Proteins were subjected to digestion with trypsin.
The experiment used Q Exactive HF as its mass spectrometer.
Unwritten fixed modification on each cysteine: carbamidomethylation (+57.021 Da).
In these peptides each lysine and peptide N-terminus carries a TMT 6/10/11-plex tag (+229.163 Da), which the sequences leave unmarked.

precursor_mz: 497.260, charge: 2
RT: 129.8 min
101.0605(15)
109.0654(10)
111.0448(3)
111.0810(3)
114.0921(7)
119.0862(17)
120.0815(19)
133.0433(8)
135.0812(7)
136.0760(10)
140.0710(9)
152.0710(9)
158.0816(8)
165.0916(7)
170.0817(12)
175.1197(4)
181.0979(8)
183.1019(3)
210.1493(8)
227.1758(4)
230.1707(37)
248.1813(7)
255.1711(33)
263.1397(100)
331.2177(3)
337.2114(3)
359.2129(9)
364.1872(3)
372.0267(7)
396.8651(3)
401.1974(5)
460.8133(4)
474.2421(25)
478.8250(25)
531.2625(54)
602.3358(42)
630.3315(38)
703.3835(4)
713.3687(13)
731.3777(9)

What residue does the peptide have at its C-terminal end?
Phenylalanine, i.e. F.

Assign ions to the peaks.
mz,ion
263.14,y2
531.26,b3
602.34,a4
630.33,b4
230.17,intact tag
474.24,b2
120.08,immonium F
713.37,b5-H2O
731.38,b5
359.21,b1
703.38,a5
364.19,y3
331.22,a1

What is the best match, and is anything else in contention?
1. EDGVTPF - 0.95